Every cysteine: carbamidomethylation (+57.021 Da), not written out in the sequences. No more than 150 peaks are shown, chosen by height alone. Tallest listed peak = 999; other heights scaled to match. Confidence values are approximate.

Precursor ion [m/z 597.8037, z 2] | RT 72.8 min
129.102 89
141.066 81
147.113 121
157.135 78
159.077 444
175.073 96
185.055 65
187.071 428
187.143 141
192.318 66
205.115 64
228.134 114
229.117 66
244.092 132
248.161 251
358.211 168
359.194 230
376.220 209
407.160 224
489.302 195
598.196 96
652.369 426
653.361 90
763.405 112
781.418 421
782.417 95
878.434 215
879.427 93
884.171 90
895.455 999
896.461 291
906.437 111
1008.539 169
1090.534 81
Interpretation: DAINEYLQTK
Probability correct: 0.99
PTMs: none
Monoisotopic mass: 1193.5928 Da
Error: +0.0 ppm
Explained intensity: 81%
Bonds covered: 8 of 9
Neutral mass: 1193.593 Da
Order taken from the database: D1-A2
Fragment annotation:
147.113	y1
248.161	y2
376.220	y3
489.302	y4
652.369	y5
781.418	y6
895.455	y7
1008.539	y8
187.071	b2
129.102	y1-H2O
358.211	y3-H2O
359.194	y3-NH3
763.405	y6-H2O
878.434	y7-NH3
159.077	a2
228.134	int. IN
244.092	int. NE
407.160	int. NEY
782.417	y6 13C
896.461	y7 13C

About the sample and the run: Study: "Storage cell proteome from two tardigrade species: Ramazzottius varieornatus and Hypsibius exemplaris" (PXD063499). The study covers Ramazzottius varieornatus and Hypsibius exemplaris. Sample conditions: material: storage cells; treatment: starved 48 h. The enzyme used for digestion was trypsin. The instrument was Orbitrap Exploris 480, and the fragmentation method was HCD.